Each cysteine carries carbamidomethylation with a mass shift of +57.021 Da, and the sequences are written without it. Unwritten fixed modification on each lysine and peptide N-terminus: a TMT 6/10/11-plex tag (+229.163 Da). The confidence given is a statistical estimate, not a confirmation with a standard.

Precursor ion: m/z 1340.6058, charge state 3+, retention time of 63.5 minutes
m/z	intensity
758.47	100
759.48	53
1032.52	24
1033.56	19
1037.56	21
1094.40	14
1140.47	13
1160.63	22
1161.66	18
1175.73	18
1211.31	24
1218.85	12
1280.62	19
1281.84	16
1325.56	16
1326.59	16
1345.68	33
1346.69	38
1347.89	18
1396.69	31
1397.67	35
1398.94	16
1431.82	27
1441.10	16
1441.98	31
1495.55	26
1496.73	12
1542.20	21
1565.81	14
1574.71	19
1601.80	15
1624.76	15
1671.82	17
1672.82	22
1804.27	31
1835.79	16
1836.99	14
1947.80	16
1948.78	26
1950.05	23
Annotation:
y6 758.47
y9 +NST[+79.9663] 1140.47
y11 +NA 1325.56
y12 +A 1396.69
y13 +V 1495.55
b8 1032.52
b10 +GA 1160.63
b12 +GQ 1345.68
b16 1671.82
b28++ 1441.10
y13-H3PO4 1397.67
y24-H2O++ 1280.62
y31-H2O++ 1624.76
b23-H2O++ 1218.85
b28-H2O++ 1431.82
y6 isotope 759.48
b8 isotope 1033.56
b10 isotope 1161.66
y11 isotope 1326.59
y13 isotope 1496.73
b16 isotope 1672.82
Top hit: GQPGNAYDGAGQPSAAYLSM[+15.9949]SQGAVANANST[+79.9663]PPPYER
Chance of being right: 60%
Close rivals: GQPGNAYDGAGQPSAAYLSM[+15.9949]SQGAVANANS[+79.9663]TPPPYER - 30%; something else - 10%
Localization is not certain.
Measured neutral mass: 4018.796 Da

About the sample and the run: The biological material was derived from Homo sapiens. Recorded for this sample: strain: HEK293T; material: cells; extract: phosphopeptide enrichment (Fe-NTA); fraction: 5. Protease used: trypsin. Mass spectrometer Orbitrap Fusion Lumos, fragmentation CID. Fragment masses are of low resolution, good to about 0.5 m/z.